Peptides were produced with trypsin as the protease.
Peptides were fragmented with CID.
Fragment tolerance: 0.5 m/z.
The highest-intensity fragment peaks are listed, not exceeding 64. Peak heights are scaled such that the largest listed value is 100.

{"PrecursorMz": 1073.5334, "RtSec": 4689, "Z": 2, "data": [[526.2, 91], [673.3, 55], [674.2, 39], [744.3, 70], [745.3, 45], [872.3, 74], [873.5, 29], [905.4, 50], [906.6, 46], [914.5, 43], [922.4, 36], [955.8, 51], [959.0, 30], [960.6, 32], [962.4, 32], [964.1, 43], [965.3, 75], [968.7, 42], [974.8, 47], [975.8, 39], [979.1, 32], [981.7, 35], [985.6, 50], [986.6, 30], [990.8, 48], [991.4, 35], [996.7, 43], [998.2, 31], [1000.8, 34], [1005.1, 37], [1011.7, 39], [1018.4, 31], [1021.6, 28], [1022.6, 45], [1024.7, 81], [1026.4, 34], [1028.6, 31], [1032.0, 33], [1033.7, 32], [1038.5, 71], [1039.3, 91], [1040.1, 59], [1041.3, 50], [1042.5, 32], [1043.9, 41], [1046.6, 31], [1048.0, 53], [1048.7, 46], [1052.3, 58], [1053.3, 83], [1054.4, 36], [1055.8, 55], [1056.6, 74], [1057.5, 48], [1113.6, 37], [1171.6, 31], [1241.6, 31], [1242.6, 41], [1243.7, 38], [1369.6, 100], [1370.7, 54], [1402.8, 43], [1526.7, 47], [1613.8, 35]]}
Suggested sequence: FANSLSGVQ[Deamidated]QQLQAFSTYR (prob. 80%); or FANSLSGVQQ[Deamidated]QLQAFSTYR (prob. 15%)
Measured neutral mass: 2145.052 Da
Identified fragments, taking the likeliest candidate: y4 = 526.2, y5 = 673.3, y6 = 744.3, y7 = 872.3, y7 isotope = 873.5, b9 = 905.4, y8 = 985.6, y8 isotope = 986.6, y9 = 1113.6, y10 = 1241.6, y11 = 1370.7, y13 = 1526.7, y14 = 1613.8